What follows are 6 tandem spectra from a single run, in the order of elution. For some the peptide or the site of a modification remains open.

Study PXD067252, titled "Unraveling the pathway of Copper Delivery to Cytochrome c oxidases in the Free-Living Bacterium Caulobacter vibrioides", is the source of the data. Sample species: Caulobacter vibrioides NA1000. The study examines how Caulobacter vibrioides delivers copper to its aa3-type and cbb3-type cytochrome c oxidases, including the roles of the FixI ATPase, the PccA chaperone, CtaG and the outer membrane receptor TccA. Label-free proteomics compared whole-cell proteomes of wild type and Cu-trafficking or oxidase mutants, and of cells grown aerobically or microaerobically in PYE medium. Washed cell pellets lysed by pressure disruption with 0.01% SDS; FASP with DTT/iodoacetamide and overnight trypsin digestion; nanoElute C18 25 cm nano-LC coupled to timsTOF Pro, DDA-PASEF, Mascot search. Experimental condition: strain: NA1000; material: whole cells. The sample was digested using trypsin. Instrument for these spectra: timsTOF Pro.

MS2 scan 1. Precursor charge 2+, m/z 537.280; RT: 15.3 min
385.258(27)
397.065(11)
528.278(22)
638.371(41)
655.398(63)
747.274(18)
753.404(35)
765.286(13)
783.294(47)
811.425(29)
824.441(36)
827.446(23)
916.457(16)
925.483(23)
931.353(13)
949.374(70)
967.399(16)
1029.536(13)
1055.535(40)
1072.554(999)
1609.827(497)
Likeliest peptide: MTADGGRPLR
Conf.: 0.60
Alternatives: none
Peak identities:
  655.398 y6
  638.371 y6-NH3
  824.441 y8-NH3
  753.404 y7-NH3
  385.258 y3
  925.483 y9-NH3
  528.278 precursor-H2O++

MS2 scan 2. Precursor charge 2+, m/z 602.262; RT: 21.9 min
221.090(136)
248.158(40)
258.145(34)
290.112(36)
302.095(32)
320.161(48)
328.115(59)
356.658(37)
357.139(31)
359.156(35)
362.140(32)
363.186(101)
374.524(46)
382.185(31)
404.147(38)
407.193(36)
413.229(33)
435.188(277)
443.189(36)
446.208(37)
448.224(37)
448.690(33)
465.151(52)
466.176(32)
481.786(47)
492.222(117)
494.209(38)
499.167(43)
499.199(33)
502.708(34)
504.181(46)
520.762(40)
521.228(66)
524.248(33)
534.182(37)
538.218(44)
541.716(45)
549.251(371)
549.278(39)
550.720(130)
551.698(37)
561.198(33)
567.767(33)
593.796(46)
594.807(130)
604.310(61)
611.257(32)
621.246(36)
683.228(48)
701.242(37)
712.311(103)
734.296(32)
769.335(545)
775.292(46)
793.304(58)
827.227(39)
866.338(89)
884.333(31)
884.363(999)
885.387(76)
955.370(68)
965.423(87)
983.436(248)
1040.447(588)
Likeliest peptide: YGVDGYGEDTK
Conf.: 0.99
Alternatives: none
Mods: none
Molecular formula: C52H74N12O21
Bonds covered: 9 of 10
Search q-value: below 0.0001
Peak identities:
  884.363 y8
  1040.447 y10
  769.335 y7
  549.251 y5
  435.188 b4
  983.436 y9
  221.090 b2
  492.222 y4
  712.311 y6
  363.186 y3
  866.338 y8-H2O
  965.423 y9-H2O
  320.161 b3
  248.158 y2
  356.658 y6++
  407.193 a4
  302.095 int(GED)

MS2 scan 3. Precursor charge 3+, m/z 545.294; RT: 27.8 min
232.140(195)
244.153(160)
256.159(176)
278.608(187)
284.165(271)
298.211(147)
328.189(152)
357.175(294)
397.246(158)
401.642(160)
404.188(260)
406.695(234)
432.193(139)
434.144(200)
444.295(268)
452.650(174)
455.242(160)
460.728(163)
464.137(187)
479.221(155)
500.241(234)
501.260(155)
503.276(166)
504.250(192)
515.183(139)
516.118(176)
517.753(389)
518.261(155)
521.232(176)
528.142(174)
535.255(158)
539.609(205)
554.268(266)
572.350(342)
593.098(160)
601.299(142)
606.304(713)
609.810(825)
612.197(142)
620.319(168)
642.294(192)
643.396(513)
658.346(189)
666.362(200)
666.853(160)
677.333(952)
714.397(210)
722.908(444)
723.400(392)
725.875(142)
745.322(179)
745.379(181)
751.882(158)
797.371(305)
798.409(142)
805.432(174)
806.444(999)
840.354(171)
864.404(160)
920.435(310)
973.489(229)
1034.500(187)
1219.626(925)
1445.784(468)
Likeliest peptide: STLILANDKAPNGYR with an M+1 precursor
Conf.: 0.90
Alternatives: none
Mods: none
Molecular formula: C71H117N21O23
Bonds covered: 8 of 14
Peak identities:
  677.333 y6
  609.810 y11++
  606.304 y5
  722.908 y13++
  517.753 y9++
  284.165 b3-H2O
  714.397 y13-NH3++
  666.362 y12++
  1034.500 y9
  805.432 y7
  460.728 y8++
  397.246 b4-H2O
  298.211 int(ILA)
  601.299 y11-NH3++

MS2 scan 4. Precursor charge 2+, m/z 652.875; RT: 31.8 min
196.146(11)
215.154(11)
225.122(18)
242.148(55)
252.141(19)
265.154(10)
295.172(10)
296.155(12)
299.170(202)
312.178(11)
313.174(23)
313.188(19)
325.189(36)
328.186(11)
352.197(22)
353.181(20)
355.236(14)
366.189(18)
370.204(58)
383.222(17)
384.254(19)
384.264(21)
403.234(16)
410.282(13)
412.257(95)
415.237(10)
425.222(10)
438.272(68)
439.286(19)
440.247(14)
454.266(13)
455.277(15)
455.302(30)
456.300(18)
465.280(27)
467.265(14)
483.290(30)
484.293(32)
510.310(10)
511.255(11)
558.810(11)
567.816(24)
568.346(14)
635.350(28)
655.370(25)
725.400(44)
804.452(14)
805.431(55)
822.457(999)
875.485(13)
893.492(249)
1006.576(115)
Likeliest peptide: GIQLAPASALAHR
Conf.: 0.99
Alternatives: none
Mods: none
Molecular formula: C57H97N19O16
Bonds covered: 6 of 12
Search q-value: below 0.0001
Peak identities:
  822.457 y8
  893.492 y9
  299.170 b3
  1006.576 y10
  412.257 b4
  242.148 int(IQ)
  805.431 y8-NH3
  725.400 y7
  483.290 b5
  465.280 b5-H2O
  567.816 y11++
  313.188 int(QLA)
  366.189 y3-NH3
  804.452 y8-H2O
  440.247 int(PASAL)
  355.236 int(IQL)
  875.485 y9-H2O
  312.178 y2
  558.810 y11-H2O++

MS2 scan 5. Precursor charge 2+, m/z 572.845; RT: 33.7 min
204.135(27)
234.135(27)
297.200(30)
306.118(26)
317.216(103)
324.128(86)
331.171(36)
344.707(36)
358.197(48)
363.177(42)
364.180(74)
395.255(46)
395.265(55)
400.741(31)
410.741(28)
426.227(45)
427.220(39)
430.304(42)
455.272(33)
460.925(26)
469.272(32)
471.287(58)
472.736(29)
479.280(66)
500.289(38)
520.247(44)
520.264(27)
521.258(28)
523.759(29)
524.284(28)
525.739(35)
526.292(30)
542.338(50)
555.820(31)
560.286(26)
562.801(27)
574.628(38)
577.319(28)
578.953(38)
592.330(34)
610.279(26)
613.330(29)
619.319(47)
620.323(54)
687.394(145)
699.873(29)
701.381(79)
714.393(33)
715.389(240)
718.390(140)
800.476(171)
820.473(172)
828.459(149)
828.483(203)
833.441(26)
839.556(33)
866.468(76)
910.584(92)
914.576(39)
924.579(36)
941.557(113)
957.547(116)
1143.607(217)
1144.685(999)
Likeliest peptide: DPKAFRIIGK
Conf.: 0.90
Alternatives: none
Mods: none
Molecular formula: C53H89N15O13
Bonds covered: 3 of 9
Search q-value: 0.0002
Peak identities:
  1144.685 precursor
  715.389 b6
  828.483 b7
  800.476 a7
  687.394 a6
  941.557 b8
  317.216 y3
  471.287 b8++
  358.197 b6++
  430.304 y4
  204.135 y2

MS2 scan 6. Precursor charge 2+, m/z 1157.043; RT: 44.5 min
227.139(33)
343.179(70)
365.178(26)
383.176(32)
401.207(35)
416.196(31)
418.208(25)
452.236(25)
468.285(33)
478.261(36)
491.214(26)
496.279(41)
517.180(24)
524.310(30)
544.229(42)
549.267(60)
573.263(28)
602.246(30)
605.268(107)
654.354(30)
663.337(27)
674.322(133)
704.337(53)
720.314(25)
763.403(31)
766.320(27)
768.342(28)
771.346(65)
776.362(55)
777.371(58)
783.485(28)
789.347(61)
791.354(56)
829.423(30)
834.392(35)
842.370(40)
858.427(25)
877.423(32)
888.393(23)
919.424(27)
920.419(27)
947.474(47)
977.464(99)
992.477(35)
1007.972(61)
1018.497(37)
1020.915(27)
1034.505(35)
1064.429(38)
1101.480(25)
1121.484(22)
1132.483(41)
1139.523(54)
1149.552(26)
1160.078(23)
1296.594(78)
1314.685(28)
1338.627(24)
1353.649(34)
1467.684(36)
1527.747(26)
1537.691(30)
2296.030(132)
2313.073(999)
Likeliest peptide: EGITIC[+57.0215]DATSAAFAQDLDWTK
Conf.: 0.90
Alternatives: none
Mods: carbamidomethylation on C6
Molecular formula: C100H153N25O36S
Bonds covered: 5 of 20
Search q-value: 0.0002
Peak identities:
  2313.073 precursor
  674.322 b6
  771.346 b7-H2O
  789.347 b7
  549.267 y4
  777.371 y6
  496.279 b5-H2O
  842.370 b8-H2O
  401.207 b4
  1101.480 b11-H2O
  888.393 y7-NH3